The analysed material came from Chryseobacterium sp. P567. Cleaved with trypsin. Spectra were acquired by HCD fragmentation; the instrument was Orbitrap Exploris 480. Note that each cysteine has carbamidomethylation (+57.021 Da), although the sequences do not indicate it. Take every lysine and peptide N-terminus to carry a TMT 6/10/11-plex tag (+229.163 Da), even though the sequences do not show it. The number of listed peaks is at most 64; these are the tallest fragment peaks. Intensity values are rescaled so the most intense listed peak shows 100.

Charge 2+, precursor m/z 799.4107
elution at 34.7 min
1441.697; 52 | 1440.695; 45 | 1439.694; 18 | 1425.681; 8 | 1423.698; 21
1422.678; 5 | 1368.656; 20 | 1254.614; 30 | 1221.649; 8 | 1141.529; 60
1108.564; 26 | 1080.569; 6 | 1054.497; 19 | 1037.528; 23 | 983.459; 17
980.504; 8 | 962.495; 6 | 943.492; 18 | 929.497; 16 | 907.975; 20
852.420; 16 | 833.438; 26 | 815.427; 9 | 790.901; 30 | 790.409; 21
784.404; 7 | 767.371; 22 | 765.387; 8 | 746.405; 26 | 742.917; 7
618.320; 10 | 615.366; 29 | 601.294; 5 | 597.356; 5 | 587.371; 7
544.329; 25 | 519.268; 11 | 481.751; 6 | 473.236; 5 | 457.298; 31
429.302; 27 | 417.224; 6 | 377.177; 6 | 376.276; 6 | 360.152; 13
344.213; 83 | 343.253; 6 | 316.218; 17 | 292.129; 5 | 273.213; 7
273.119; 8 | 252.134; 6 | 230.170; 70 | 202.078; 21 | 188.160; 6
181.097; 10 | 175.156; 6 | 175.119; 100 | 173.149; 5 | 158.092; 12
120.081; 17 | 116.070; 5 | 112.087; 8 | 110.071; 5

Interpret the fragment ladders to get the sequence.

The precursor, m/z 799.4107 with charge state 2+, has neutral mass 1596.807 Da.

Series: y; read from: C-terminus; start: water plus a proton (19.018):
y1 175.119: +156.101 = R
y3 377.177: +202.058 = tentatively A + M, or D + S, order unknown
y ion 618.320: +241.143 = tentatively L/I + Q, order unknown
y ion 765.387: +147.067 = F
y ion 852.420: +87.033 = S
y ion 983.459: +131.039 = M
y ion 1054.497: +71.038 = A
y ion 1141.529: +87.032 = S
y ion 1254.614: +113.085 = L/I
The last y ion falls 343.20 short of MH+, which corresponds to N with the terminal +229.16

b series (read from the N-terminus; start 1.007, a proton):
b1 344.213: +343.206 = N with the terminal +229.16
b2 457.298: +113.085 = L/I
b3 544.329: +87.031 = S
b4 615.366: +71.037 = A
b5 746.405: +131.039 = M
b6 833.438: +87.033 = S
b7 980.504: +147.066 = F
b8 1037.528: +57.024 = G
b9 1108.564: +71.036 = A
b10 1221.649: +113.085 = L/I
b12 1423.698: +202.049 = tentatively D + S, order unknown
Step from the final b ion to the whole peptide (MH+ - H2O): 156.11 = R

Partial sequence: NLSAMSFGAL(202.049 Da)R. L stands for leucine or isoleucine, which have the same mass.

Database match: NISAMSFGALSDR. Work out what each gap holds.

- SD: calculated 202.059, observed 202.049
Peptide mass: 1596.813 Da (calculated).

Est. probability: 0.99
Ion assignments:
ion	m/z
y1	175.119
y3	377.177
y6	618.320
y7	765.387
y8	852.420
y9	983.459
y10	1054.497
y11	1141.529
y12	1254.614
b1	344.213
b2	457.298
b3	544.329
b4	615.366
b5	746.405
b6	833.438
b7	980.504
b8	1037.528
b9	1108.564
b10	1221.649
b12	1423.698
y1-NH3	158.092
y2-NH3	273.119
y3-NH3	360.152
y4-NH3	473.236
y6-NH3	601.294
b4-H2O	597.356
b6-H2O	815.427
b7-H2O	962.495
a1	316.218
a2	429.302
a4	587.371
a9	1080.569
precursor-H2O++	790.409
precursor-NH3++	790.901
int. SFG	292.129
Imm-R-NH3	112.087
Imm-F	120.081
whole tag	230.170